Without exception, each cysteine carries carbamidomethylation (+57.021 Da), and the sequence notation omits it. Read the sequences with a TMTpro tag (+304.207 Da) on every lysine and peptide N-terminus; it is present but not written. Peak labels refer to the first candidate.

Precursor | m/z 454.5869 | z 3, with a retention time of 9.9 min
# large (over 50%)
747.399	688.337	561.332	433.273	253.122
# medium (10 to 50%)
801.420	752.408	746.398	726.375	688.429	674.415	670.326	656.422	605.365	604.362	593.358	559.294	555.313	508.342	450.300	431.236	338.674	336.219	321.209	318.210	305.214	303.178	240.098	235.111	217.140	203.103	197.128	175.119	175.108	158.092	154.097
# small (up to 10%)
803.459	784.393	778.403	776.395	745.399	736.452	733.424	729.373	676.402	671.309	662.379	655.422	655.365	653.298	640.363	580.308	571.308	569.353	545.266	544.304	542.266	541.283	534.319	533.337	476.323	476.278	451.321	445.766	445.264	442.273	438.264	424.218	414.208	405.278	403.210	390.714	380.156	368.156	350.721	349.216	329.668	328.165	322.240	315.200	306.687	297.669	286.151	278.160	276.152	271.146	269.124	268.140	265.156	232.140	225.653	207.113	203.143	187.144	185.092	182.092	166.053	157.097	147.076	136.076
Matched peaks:
175.119 → y1 +R
303.178 → y2 +Q
431.236 → y3 +Q
559.294 → y4 +Q
688.337 → y5 +E
801.420 → y6 +L
433.273 → b1 +Q
561.332 → b2 +Q
674.415 → b3 +L
803.459 → b4 +E
158.092 → y1-17
286.151 → y2-17
414.208 → y3-17
541.283 → y4-18
542.266 → y4-17
670.326 → y5-18
671.309 → y5-17
784.393 → y6-17
544.304 → b2-17
405.278 → a1
533.337 → a2
305.214 → tag ion
Shortlist:
* QQLEQQQR: 0.99
Modified residues: only the fixed ones; Elemental formula: C50[13C]7H97N17[15N]2O19; Monoisotopic mass: 1360.7384 Da; Share of listed intensity explained: 36%; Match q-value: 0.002; From protein: Traf2 and NCK-interacting protein kinase (Tnik, P83510); Taxon: Mus musculus; Neutral mass: 1360.739 Da

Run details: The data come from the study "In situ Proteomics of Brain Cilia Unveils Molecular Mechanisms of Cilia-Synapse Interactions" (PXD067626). Sampled organism(s): Mus musculus. Conditions of this sample: extract: streptavidin-enriched biotinylated proteins; fraction: fraction 3. Peptides were generated by digestion with trypsin. Peptides were fragmented with HCD.